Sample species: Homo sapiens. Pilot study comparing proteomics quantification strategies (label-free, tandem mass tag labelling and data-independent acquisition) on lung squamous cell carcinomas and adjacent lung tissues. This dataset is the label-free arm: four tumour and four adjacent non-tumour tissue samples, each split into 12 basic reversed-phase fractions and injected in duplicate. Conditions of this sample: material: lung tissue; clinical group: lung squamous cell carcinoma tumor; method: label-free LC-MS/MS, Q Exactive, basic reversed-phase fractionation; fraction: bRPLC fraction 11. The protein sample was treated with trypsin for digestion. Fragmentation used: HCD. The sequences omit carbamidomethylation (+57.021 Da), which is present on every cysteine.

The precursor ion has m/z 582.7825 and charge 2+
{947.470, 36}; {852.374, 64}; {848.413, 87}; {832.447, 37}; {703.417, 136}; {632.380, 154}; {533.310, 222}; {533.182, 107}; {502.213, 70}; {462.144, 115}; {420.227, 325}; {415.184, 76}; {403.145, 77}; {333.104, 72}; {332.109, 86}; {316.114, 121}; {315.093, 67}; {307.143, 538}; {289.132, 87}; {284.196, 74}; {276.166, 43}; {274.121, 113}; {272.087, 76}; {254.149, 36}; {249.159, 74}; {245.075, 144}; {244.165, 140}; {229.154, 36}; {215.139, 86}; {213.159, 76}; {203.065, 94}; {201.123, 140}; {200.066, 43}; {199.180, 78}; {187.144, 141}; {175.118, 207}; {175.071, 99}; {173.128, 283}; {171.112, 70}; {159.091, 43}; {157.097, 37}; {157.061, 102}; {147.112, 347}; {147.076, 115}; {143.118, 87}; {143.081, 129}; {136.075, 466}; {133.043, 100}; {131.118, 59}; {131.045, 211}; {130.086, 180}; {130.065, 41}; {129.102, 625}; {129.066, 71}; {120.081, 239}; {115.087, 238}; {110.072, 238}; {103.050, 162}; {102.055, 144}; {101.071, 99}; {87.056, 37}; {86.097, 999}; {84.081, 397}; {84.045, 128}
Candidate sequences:
#1 (carb)-SSDEAVILCK - 0.99
Mods: carbamylation on the N-terminus
Molecular formula: C47H81N13O19S
Explained intensity: 57%
Cleavages seen: 8 of 9
Organism: Homo sapiens
Residues the ladder does not order: S2-D3
Peak identities:
imm. L/I	86.097
y_1-H2O	129.102
y_2	307.143
imm. K-NH3	84.081
y_1	147.112
y_3	420.227
y_4	533.310
b_1	131.045
y_1-NH3	130.086
a_1	103.050
y_5	632.380
imm. E	102.055
y_6	703.417
imm. E-H2O	84.045
internal DEA	316.114
b_4	462.144
b_5	533.182
imm. C(cam)	133.043
y_2-H2O	289.132
internal SDE	332.109
internal SDEA	403.145
internal DEAV	415.184
internal AVI	284.196
b_3	333.104
b_3-H2O	315.093
b_2-H2O	200.066
y_7	832.447